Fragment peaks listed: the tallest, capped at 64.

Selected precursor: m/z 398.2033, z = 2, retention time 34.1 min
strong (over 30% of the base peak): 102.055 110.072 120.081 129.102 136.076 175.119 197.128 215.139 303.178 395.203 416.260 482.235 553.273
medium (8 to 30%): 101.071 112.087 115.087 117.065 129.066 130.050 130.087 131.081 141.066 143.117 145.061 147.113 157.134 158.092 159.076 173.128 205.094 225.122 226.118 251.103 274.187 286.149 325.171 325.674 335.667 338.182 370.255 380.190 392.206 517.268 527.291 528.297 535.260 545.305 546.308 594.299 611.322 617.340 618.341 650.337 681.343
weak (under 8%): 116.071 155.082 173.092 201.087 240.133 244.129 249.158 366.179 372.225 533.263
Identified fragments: 102.055: a1, 112.087: imm. R-NH3, 136.076: imm. Y, 158.092: y1-NH3, 175.119: y1, 215.139: a2, 225.122: b2-H2O, 325.171: y6-NH3²⁺, 338.182: y2, 395.203: y3, 482.235: y4, 535.260: y5-H2O, 553.273: y5
Proposed sequence: ELASGYR [99%]
PTMs: none
Calculated monoisotopic mass: 794.3923 Da
Precursor mass error: -0.3 ppm
Share of listed intensity explained: 37%
Cleavages seen: 5 of 6
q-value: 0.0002
Protein: Carboxypeptidase D (Cpd, O89001)
Observed mass: 794.392 Da

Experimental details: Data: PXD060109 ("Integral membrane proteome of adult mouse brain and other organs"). The sample was obtained from Mus musculus. Experimental condition: genotype: wild type; material: forebrain; extract: integral membrane fraction (carbonate-extracted); time: adult. Digestion of the proteins employed trypsin.